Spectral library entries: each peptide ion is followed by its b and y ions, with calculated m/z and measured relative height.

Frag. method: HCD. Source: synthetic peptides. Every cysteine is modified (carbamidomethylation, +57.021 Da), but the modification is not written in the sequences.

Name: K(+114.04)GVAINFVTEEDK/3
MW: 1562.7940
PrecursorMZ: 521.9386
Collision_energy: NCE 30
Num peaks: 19
147.113 40 y1
262.140 110 y2
300.167 20 b2
311.140 40 y5++
349.203 50 b6++
360.674 30 y6++
391.182 90 y3
399.235 70 b3
422.737 40 b7++
470.272 290 b4
520.225 120 y4
522.795 10 b9++
583.356 260 b5
621.273 999 y5
697.399 450 b6
720.341 370 y6
844.468 250 b7
867.409 150 y7
981.452 60 y8

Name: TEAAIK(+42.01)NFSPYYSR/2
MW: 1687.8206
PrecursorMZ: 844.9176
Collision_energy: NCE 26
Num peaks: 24
175.119 50 y1
231.098 290 b2
262.151 190 y2
302.135 500 b3
373.172 629 b4
425.214 100 y3
486.256 170 b5
588.278 40 y4
602.293 120 y9++
656.361 100 b6
658.835 100 y10++
685.330 719 y5
694.354 30 y11++
729.872 60 y12++
770.404 30 b7
772.362 679 y6
917.473 70 b8
919.431 410 y7
1004.505 40 b9
1033.474 949 y8
1203.579 999 y9
1316.663 330 y10
1387.700 140 y11
1458.738 90 y12

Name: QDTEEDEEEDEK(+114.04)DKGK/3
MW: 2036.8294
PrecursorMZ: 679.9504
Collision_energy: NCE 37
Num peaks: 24
147.113 250 y1
204.134 999 y2
244.093 320 b2
332.229 999 y3
345.140 60 b3
345.201 50 y5++
409.722 60 y6++
447.256 599 y4
467.235 150 y7++
531.757 160 y8++
596.278 200 y9++
660.799 190 y10++
689.394 669 y5
718.313 390 y11++
782.834 370 y12++
818.437 589 y6
847.355 180 y13++
897.879 160 y14++
933.464 929 y7
946.369 60 b15++
1062.506 719 y8
1191.549 430 y9
1320.591 120 y10
1435.618 100 y11

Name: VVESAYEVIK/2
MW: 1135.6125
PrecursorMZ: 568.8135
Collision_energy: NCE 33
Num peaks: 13
147.113 190 y1
199.144 539 b2
260.197 150 y2
328.187 50 b3
359.265 170 y3
415.219 10 b4
488.308 140 y4
651.371 160 y5
722.408 140 y6
778.362 20 b7
809.440 480 y7
938.483 999 y8
1037.551 150 y9

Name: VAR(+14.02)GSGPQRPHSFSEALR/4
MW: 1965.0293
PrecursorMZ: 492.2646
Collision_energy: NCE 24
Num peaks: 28
175.119 70 y1
288.161 20 y5++
288.203 20 y2
359.240 180 y3
361.695 70 y6++
386.548 300 b11+++
400.548 30 y10+++
405.211 100 y7++
415.558 559 b12+++
462.262 70 b9++
464.581 240 b13+++
475.585 90 y12+++
493.592 220 b14+++
536.606 160 b15+++
542.305 100 b6
542.610 30 y15+++
560.285 140 b16+++
575.315 999 y5
579.318 989 b11++
600.318 20 y10++
622.834 330 b12++
622.994 130 y17+++
664.347 90 y11++
696.368 110 b13++
722.383 230 y6
739.884 20 b14++
809.415 80 y7
839.924 30 b16++

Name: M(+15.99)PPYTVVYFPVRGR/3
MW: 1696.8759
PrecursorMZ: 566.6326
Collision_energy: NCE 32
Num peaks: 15
175.119 90 y1
232.140 20 y2
245.095 40 b2
366.219 30 y6++
447.751 40 y7++
497.285 80 y8++
546.819 100 y9++
584.363 70 y5
597.343 320 y10++
678.875 300 y11++
727.401 999 y12++
731.431 30 y6
775.928 210 y13++
894.494 40 y7
993.563 30 y8

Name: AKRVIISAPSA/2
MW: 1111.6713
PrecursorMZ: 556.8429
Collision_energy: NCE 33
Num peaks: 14
177.087 60 y2
274.140 999 y3
345.177 60 y4
356.240 20 b3
384.758 10 b7++
420.277 80 b8++
455.309 30 b4
468.803 120 b9++
512.319 50 b10++
568.393 50 b5
681.477 120 b6
768.509 90 b7
839.546 789 b8
913.547 10 y9

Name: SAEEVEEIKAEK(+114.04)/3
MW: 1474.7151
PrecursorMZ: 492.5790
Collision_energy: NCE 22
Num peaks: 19
131.081 460 y1++
159.076 539 b2
261.156 130 y1
288.119 80 b3
295.169 50 y4++
351.711 50 y5++
417.162 70 b4
480.753 80 y7++
516.230 80 b5
530.288 170 y8++
589.330 390 y4
594.809 150 y9++
645.273 90 b6
659.330 999 y10++
694.849 130 y11++
702.414 210 y5
774.315 150 b7
831.457 160 y6
960.500 180 y7

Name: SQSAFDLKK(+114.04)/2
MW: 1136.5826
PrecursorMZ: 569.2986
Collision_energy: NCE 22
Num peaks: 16
216.098 659 b2
261.156 90 y1
303.130 130 b3
374.167 70 b4
389.251 70 y2
461.753 30 y7++
502.335 120 y3
521.235 50 b5
525.783 40 y8++
617.362 190 y4
636.262 50 b6
749.346 30 b7
764.430 390 y5
835.467 250 y6
877.441 20 b8
922.499 999 y7

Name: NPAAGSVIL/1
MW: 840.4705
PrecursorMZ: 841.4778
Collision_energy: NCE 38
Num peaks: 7
212.103 999 b2
245.186 40 y2
283.140 500 b3
354.177 240 b4
411.199 110 b5
498.231 100 b6
597.299 30 b7

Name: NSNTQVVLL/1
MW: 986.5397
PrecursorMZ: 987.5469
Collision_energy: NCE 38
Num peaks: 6
202.082 999 b2
245.186 50 y2
316.125 300 b3
417.173 709 b4
545.231 140 b5
644.300 110 b6

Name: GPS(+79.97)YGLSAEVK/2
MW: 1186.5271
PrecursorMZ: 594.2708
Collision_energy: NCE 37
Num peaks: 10
147.113 789 y1
155.081 460 b2
246.181 589 y2
322.080 220 b3
375.224 120 y3
446.261 210 y4
533.293 509 y5
646.377 430 y6
703.398 999 y7
866.462 370 y8

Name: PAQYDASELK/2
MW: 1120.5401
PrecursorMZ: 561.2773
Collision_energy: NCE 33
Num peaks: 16
147.113 460 y1
169.097 759 b2
260.197 569 y2
297.156 779 b3
389.239 140 y3
460.219 80 b4
476.271 350 y4
547.309 589 y5
575.246 210 b5
646.283 60 b6
662.336 549 y6
733.315 50 b7
825.399 999 y7
953.457 649 y8
975.442 10 b9
1024.495 979 y9